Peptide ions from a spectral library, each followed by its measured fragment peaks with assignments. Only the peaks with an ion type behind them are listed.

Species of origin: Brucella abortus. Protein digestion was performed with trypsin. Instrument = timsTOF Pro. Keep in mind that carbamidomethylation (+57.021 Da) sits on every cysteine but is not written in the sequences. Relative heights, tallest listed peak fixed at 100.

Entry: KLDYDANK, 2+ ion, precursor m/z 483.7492
225.16	3	b2-NH3
244.13	2	y2-NH3
261.15	5	y2
315.16	2	y3-NH3
394.13	3	int. DYD
447.22	4	y4
507.21	8	int. LDYD
610.28	21	y5
618.28	5	b5-NH3
689.32	3	b6-NH3
708.30	3	y6-NH3
725.31	50	y6
820.38	5	b7
821.37	16	y7-NH3
838.39	54	y7
966.49	100	precursor
How sure: 99%

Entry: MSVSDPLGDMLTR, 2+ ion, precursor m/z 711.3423
290.16	4	a3
300.14	27	b3-H2O
302.14	5	int. VSD
318.15	10	b3
405.19	5	b4
502.20	33	b5-H2O
509.25	9	y9(2+)
520.21	56	b5
520.29	12	y4
593.30	6	y11-H2O(2+)
635.32	4	y5
636.82	7	y12-H2O(2+)
692.34	43	y6
805.42	13	y7
902.47	100	y8
1017.50	36	y9
1086.52	8	y10-H2O
1104.54	48	y10
1203.60	16	y11
How sure: 99%